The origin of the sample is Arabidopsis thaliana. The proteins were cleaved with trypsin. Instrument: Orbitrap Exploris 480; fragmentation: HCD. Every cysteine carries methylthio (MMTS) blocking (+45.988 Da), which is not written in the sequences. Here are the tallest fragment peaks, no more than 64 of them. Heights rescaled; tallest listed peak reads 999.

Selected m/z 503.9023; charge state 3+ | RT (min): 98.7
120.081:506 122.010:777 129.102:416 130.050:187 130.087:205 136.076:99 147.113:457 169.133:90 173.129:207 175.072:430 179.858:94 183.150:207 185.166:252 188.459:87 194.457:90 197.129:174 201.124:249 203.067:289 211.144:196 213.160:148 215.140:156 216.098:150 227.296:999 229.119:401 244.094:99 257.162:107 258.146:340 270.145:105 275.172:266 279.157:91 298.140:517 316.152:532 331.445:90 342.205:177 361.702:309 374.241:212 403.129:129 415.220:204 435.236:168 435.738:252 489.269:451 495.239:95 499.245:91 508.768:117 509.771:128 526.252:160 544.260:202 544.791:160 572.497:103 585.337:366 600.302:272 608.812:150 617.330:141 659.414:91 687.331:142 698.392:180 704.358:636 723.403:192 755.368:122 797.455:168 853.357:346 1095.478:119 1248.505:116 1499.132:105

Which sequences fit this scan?
- DSLVELCSQDVQK (prob. 0.99)

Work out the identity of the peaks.
- 147.113: y1 +K
- 275.172: y2 +Q
- 374.241: y3 +V
- 489.269: y4 +D
- 617.330: y5 +Q
- 704.358: y6 +S
- 853.357: y7 +C
- 1095.478: y9 +EL
- 203.067: b2 +DS
- 316.152: b3 +L
- 415.220: b4 +V
- 544.260: b5 +E
- 129.102: y1-H2O
- 130.087: y1-NH3
- 257.162: y2-H2O
- 258.146: y2-NH3
- 600.302: y5-NH3
- 687.331: y6-NH3
- 298.140: b3-H2O
- 526.252: b5-H2O
- 175.072: a2
- 342.205: internal LVE

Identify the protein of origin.
Protein REBELOTE (RBL, Q0WVH0), residues 320 to 332 (not unique: other genes encoding it, 2).

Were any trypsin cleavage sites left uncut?
No.

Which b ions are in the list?
b2, b3, b4 and b5.